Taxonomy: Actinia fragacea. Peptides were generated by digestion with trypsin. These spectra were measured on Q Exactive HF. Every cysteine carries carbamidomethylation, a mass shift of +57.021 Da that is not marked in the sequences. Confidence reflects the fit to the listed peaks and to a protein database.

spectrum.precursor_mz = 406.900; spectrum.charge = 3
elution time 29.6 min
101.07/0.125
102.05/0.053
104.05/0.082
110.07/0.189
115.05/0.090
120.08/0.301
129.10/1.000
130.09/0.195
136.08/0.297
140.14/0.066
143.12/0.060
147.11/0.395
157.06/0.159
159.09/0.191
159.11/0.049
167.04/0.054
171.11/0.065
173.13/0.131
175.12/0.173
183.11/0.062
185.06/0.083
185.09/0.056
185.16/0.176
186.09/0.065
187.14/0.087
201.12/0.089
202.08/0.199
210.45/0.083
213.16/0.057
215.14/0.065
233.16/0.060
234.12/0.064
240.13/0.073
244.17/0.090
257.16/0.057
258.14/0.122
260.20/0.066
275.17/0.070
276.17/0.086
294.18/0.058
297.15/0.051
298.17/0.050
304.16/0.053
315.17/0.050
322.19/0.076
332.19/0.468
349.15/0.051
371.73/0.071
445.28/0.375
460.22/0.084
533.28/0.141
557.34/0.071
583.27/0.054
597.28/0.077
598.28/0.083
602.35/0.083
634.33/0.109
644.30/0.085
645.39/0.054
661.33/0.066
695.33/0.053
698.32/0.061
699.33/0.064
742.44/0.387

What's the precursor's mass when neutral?
In daltons, 1217.678, from (m/z − 1.00728) × 3.

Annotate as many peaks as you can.
147.11: y1 | 275.17: y2 | 332.19: y3 | 445.28: y4 | 645.39: y6 | 742.44: y7 | 371.73: y7++ | 202.08: b2 | 349.15: b3 | 661.33: b6 | 129.10: y1-H2O | 130.09: y1-NH3 | 257.16: y2-H2O | 258.14: y2-NH3 | 315.17: y3-NH3 | 185.06: b2-NH3 | 460.22: b4-NH3 | 644.30: b6-NH3 | 298.17: internal-PSI | 101.07: imm. Q | 120.08: imm. F

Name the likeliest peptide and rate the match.
SNFKPSILGQK - confident

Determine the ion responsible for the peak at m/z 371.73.
For m/z 371.73, the assignment is y7++: the last 7 residues (PSILGQK), charge 2+.